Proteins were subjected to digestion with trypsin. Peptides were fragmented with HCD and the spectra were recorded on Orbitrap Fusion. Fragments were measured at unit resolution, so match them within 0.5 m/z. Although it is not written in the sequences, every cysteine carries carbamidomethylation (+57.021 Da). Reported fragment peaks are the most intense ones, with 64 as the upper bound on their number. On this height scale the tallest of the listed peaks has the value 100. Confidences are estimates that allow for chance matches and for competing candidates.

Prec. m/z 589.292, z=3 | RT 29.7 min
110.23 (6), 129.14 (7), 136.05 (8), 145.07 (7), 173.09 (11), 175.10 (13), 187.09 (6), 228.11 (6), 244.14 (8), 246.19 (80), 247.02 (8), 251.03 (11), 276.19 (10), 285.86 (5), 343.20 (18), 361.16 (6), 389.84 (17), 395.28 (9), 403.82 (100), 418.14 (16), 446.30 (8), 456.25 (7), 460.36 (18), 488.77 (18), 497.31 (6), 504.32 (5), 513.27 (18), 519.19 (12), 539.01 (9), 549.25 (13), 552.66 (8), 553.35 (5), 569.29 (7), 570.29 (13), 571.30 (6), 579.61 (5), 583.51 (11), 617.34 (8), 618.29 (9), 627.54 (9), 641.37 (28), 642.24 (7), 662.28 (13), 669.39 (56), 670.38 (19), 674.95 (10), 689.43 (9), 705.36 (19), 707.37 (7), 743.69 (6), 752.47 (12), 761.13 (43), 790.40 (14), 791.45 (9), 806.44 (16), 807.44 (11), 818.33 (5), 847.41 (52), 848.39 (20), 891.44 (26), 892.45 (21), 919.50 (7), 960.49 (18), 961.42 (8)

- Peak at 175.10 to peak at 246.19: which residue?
  Peak-to-peak difference 71.09; matches alanine (A), residue mass 71.04.

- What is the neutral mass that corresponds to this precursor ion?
  From (m/z − 1.00728) × 3 we get 1764.854 Da.

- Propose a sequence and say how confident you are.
  RLGADGVHLGQEDGDAR
Confidence in the match: very strong

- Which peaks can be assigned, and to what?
  m/z 129.14: a1
m/z 175.10: y1
m/z 228.11: y2-H2O
m/z 246.19: y2
m/z 285.86: b6++
m/z 343.20: y3-H2O
m/z 361.16: y3
m/z 403.82: b8++
m/z 418.14: y4
m/z 460.36: b9++
m/z 488.77: b10++
m/z 513.27: b5
m/z 549.25: y10++
m/z 552.66: b11++
m/z 570.29: b6
m/z 571.30: b6 M+1
m/z 583.51: precursor-H2O+++
m/z 617.34: b12++
m/z 618.29: y12-H2O++
m/z 627.54: y12++
m/z 641.37: a7
m/z 662.28: y6
m/z 669.39: b7
m/z 670.38: b7 M+1
m/z 674.95: b13++
m/z 761.13: b15++
m/z 790.40: y7
m/z 791.45: y7 M+1
m/z 806.44: b8
m/z 807.44: b8 M+1
m/z 847.41: y8
m/z 848.39: y8 M+1
m/z 919.50: b9
m/z 960.49: y9
m/z 961.42: y9 M+1

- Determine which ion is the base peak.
  That peak, m/z 403.82, is b8++: the first 8 residues (RLGADGVH), charge 2+.

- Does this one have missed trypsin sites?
  n = 1; after R1.